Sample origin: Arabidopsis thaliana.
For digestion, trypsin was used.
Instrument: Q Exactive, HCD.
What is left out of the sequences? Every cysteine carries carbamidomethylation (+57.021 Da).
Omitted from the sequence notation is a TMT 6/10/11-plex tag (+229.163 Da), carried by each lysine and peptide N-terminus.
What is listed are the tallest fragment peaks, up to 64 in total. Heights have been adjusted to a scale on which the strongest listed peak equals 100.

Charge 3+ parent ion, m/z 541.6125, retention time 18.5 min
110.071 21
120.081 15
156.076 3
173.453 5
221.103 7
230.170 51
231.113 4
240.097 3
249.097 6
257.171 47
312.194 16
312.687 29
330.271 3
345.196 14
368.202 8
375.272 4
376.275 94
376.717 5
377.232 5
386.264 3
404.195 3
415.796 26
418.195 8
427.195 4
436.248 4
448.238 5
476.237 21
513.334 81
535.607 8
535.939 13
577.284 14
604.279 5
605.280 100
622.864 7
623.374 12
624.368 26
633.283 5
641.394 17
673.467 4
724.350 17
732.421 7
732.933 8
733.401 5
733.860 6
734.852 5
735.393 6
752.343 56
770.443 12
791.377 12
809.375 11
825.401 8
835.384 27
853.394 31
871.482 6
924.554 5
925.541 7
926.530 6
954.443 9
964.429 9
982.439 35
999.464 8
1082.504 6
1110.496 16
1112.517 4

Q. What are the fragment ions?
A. y1 (376.275), y2 (513.334), y2++ (257.171), y3 (641.394), y5 (871.482), y5++ (436.248), b1 (345.196), b2 (476.237), b3 (605.280), b4 (752.343), b5 (853.394), b6 (982.439), b7 (1110.496), y3-NH3 (624.368), y3-NH3++ (312.687), y4-H2O++ (376.717), b5-H2O (835.384), b6-H2O (964.429), a2 (448.238), a3 (577.284), a4 (724.350), a5 (825.401), a6 (954.443), a7 (1082.504), precursor-H2O+++ (535.607), precursor-NH3+++ (535.939), Imm-H (110.071), Imm-F (120.081), intact tag (230.170)

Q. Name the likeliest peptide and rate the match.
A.
1. DMEFTEQHK [very strong, 99%]

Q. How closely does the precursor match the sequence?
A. The expected m/z is 541.6131, making the error -1.2 ppm.

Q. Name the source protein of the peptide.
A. Coproporphyrinogen-III oxidase 1, chloroplastic (CPX1, Q9LR75), residues 308 to 316 (shared; other genes: 1).

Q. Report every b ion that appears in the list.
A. b1, b2, b3, b4, b5, b6 and b7.

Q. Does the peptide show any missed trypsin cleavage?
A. No.